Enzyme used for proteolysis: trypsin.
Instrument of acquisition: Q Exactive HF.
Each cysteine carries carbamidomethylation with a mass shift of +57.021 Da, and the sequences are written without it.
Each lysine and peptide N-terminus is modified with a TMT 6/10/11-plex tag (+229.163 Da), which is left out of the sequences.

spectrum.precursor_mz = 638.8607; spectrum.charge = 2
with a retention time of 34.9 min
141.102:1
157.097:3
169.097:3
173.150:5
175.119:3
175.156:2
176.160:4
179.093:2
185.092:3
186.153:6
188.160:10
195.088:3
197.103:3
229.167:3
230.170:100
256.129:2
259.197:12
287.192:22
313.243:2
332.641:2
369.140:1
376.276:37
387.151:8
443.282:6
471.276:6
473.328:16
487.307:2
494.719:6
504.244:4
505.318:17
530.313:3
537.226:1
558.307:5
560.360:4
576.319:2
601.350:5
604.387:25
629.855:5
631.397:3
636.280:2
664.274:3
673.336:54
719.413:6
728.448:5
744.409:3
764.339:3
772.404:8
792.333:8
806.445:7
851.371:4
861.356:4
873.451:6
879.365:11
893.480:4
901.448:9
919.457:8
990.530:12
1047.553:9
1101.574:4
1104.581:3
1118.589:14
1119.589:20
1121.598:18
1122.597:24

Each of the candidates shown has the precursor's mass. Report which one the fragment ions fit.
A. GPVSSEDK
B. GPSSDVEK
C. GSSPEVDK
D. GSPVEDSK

GPSSDVEK (B). Number of matched b and y ions: 5 for A, 13 for B, 6 for C and 6 for D.

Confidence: firm
Fragment annotation:
ion	m/z
tag ion	230.17
a1+	259.20
b1+	287.19
y1+	376.28
int. PSSD	387.15
a3+	443.28
b3+	471.28
y2-H2O+	487.31
y2+	505.32
a4+	530.31
b4+	558.31
y3+	604.39
prec-H2O++	629.86
b5+	673.34
y4+	719.41
a6+	744.41
b6+	772.40
y5+	806.45
a7+	873.45
y6+	893.48
b7+	901.45
y7+	990.53